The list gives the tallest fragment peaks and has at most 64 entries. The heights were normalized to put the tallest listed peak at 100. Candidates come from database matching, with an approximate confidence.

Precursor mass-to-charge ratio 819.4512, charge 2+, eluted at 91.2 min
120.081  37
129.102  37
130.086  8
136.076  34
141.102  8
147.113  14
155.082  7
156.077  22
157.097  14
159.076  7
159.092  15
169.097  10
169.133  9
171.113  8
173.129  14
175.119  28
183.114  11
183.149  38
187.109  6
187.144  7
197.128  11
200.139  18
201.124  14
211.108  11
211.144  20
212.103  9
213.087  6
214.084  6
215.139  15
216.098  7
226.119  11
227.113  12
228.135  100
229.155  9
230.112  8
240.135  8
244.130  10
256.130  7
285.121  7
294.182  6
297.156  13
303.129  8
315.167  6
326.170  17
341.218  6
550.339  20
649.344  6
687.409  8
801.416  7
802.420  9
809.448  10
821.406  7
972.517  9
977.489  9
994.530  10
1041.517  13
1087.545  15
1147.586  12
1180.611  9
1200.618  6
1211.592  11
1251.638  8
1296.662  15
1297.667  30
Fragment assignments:
136.076  imm(Y)
156.077  y1
200.139  a2
211.108  b2-NH3
227.113  y2
228.135  b2
326.170  internal PID
341.218  b3
550.339  y5
649.344  y12++
809.448  y8
972.517  y9
1087.545  y10
1200.618  y11
1297.667  y12
Proposed peptide: LNLPIDYGTTPILAH
ID confidence: 0.99
Also possible: nothing close
Mods: none | Formula: C76H120N18O22 | Calculated monoisotopic mass: 1636.8825 Da | Cleavages seen: 9 of 14 | Protein: 3-methyl-2-oxobutanoate dehydrogenase (2-methylpropanoyl-transferring) (SEUCBS140593_003352, A0ABP0BE16) | Position in protein: 71-85 | Cleavage: one end was not made by the enzyme

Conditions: Sampled organism(s): Sporothrix sp. Cleaved with trypsin. The spectra come from Orbitrap Exploris 480, and fragmentation was by HCD.